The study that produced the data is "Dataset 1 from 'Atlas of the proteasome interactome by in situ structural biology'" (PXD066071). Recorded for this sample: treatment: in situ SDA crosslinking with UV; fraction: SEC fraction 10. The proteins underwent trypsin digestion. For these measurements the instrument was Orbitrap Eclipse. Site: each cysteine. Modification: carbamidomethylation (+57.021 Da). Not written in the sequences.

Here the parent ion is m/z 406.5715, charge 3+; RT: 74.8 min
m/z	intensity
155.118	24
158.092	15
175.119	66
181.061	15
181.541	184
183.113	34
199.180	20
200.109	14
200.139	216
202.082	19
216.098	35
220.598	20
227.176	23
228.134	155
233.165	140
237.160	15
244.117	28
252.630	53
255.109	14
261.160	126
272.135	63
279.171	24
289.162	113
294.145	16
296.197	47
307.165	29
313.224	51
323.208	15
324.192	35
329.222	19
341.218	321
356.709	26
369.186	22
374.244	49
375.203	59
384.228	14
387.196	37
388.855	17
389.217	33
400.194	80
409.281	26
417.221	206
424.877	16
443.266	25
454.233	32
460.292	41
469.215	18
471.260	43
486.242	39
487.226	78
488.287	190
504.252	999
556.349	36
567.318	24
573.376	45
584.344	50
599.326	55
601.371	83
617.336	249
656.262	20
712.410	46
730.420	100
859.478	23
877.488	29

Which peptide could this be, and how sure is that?
1. NLLFLLSQNR 0.99

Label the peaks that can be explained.
y1-NH3: 158.092
y1: 175.119
int. LL-CO: 199.180
a2: 200.139
int. SQ: 216.098
int. LL: 227.176
b2: 228.134
int. LF-CO: 233.165
y4-NH3++: 244.117
y4++: 252.630
int. LF: 261.160
y2-NH3: 272.135
y2: 289.162
a3: 313.224
b3-H2O: 323.208
b3-NH3: 324.192
b3: 341.218
y6-H2O++: 356.709
int. LLF: 374.244
y3-NH3: 400.194
y3: 417.221
a4: 460.292
b4-NH3: 471.260
y4-H2O: 486.242
y4-NH3: 487.226
b4: 488.287
y4: 504.252
a5: 573.376
b5-NH3: 584.344
y5-H2O: 599.326
b5: 601.371
y5: 617.336
y6-H2O: 712.410
y6: 730.420
y7-H2O: 859.478
y7: 877.488

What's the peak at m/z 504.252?
The signal at m/z 504.252 corresponds to y4, namely the last 4 residues (SQNR), charge 1+.

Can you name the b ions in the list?
b2, b3, b4 and b5.